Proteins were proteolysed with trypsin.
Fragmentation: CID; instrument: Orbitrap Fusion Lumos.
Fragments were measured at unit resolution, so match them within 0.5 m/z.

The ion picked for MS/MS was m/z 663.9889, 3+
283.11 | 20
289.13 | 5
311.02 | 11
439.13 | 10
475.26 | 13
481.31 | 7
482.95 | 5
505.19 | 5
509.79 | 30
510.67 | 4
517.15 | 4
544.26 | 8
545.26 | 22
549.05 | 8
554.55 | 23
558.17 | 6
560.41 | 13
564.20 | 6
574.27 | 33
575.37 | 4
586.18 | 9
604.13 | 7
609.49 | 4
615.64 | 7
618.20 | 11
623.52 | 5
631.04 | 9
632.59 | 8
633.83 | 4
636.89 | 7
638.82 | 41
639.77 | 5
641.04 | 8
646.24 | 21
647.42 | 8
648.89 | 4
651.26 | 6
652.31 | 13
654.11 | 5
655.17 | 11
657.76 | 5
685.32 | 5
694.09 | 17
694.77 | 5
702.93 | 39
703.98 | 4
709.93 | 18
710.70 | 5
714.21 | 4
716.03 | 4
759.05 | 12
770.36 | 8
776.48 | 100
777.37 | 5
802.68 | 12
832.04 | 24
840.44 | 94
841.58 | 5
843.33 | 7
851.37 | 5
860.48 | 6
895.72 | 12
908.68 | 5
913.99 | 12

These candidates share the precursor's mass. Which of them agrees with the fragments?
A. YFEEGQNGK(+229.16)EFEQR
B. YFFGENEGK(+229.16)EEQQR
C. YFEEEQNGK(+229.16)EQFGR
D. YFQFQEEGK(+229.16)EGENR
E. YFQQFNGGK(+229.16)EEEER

D.

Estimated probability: 99%
Fragment ions: 289.13 (y2+), 475.26 (y4+), 604.13 (y5+), 509.79 (y7++), 574.27 (y8++), 638.82 (y9++), 702.93 (y10++), 776.48 (y11++), 840.44 (y12++), 913.99 (y13++), 311.02 (b2+), 439.13 (b3+), 586.18 (b4+), 714.21 (b5+), 843.33 (b6+), 851.37 (b12++), 283.11 (a2+), 694.09 (b9++ or y10-H2O++)